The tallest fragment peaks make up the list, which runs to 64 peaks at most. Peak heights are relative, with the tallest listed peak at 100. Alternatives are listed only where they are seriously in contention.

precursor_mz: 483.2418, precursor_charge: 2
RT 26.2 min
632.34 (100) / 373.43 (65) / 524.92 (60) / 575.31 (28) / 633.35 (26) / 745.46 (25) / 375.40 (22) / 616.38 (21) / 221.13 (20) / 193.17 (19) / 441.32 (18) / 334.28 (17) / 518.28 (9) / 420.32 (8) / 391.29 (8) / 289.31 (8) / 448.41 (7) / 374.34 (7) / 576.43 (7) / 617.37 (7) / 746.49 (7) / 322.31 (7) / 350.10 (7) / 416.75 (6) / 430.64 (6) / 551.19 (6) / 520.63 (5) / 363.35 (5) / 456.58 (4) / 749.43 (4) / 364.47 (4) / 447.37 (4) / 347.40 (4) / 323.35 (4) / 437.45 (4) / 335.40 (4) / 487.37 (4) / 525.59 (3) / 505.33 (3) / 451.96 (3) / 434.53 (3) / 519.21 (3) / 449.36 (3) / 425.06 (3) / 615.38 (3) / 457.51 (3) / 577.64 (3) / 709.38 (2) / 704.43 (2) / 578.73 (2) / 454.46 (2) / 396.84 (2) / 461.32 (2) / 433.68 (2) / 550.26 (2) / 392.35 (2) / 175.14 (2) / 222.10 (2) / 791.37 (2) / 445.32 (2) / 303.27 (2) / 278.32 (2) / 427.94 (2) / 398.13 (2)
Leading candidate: GYLGGGNTAR - very high, 99%
Calculated monoisotopic mass: 964.4726 Da
Precursor mass error: -3.7 ppm
Share of listed intensity explained: 59%
Bond coverage: 7 of 9
Taxon: Pseudomonas putida
Precursor neutral mass: 964.469 Da
Residues whose order the peaks leave open: G1-Y2, T8-A9
Peak assignments:
175.14: y(1) +R
347.40: y(3) +TA
461.32: y(4) +N
518.28: y(5) +G
575.31: y(6) +G
632.34: y(7) +G
745.46: y(8) +L
373.43: y(8)++
221.13: b(2) +GY
334.28: b(3) +L
391.29: b(4) +G
448.41: b(5) +G
505.33: b(6) +G
791.37: b(9) +NTA
487.37: b(6)-H2O
193.17: a(2)
363.35: a(4)
420.32: a(5)
392.35: b(4) isotope
449.36: b(5) isotope
519.21: y(5) isotope
576.43: y(6) isotope
633.35: y(7) isotope
746.49: y(8) isotope

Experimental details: Origin (species): Pseudomonas putida KT2440. The sample: strain: KT2440; material: PHA granules; medium: M63 nitrogen-limited minimal medium with 15 mM sodium octanoate; time: 24 hours; extract: sucrose gradient granule isolation. Proteolysis: trypsin. Data were collected with CID fragmentation on LTQ Orbitrap Velos. Fragments were measured at unit resolution, so match them within 0.5 m/z.